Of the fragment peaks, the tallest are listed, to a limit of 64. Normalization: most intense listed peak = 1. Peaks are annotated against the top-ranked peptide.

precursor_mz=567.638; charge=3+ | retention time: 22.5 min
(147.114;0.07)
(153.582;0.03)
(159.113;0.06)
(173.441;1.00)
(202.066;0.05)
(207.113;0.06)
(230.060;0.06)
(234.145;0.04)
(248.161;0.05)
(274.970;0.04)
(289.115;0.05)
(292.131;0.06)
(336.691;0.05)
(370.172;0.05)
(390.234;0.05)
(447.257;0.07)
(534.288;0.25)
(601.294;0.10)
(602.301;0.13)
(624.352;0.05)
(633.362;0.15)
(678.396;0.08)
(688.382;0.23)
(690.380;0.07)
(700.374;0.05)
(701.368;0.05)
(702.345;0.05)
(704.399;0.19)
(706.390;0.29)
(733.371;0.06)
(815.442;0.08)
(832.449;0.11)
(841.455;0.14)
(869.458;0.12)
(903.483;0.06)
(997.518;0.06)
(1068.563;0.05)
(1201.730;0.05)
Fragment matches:
ion	m/z
y1 +K	147.114
y4 +SGV	390.234
y5 +G	447.257
y6 +S	534.288
y7 +V	633.362
y8 +A	704.399
y9 +Q	832.449
b6	706.390
b7 +Y	869.458
b8 +Q	997.518
b9 +A	1068.563
y9-NH3	815.442
b6-H2O	688.382
a6	678.396
int SGSG	289.115
Rank 1: RVVYSTYQAVSGSGVK (0.99)
Mods: none
Formula: C75H121N21O24
Calculated mass: 1699.8893 Da
Intensity explained: 44%
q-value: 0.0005
Protein: Aspartate-semialdehyde dehydrogenase (asd, Q17ZW9)
Location: 151-166
Order taken from the database: R1-T6, S13-V15

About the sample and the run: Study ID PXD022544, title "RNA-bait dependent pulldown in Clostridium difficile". Species sampled: Clostridioides difficile 630. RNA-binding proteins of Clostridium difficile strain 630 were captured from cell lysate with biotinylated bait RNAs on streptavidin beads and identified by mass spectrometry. The digest was prepared with trypsin. Acquired on Orbitrap Fusion with HCD.